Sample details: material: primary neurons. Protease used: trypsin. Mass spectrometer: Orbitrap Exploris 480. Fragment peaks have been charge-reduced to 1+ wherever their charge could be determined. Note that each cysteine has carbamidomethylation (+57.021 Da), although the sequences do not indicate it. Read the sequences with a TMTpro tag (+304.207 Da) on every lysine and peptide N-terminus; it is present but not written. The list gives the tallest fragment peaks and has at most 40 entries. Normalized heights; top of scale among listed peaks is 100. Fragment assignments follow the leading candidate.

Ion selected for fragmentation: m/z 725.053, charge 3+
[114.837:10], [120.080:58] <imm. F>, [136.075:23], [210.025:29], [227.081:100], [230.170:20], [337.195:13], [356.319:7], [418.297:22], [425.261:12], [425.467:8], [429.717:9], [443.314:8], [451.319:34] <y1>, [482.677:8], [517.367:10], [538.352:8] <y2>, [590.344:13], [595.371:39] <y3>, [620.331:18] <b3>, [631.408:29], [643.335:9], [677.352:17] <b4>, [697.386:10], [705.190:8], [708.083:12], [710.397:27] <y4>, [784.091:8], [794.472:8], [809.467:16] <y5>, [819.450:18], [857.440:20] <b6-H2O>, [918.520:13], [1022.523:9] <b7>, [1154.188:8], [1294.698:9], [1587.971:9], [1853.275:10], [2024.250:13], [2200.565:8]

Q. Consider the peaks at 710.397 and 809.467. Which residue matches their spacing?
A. Delta = 99.070; match: valine (V) (residue mass 99.068).

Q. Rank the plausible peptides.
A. SNNGPTFNVEVDGSK
P(correct): 99%
Alternative assignments: none

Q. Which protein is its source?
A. Propionyl-CoA carboxylase alpha chain, mitochondrial (Pcca, P14882), residues 584 to 598.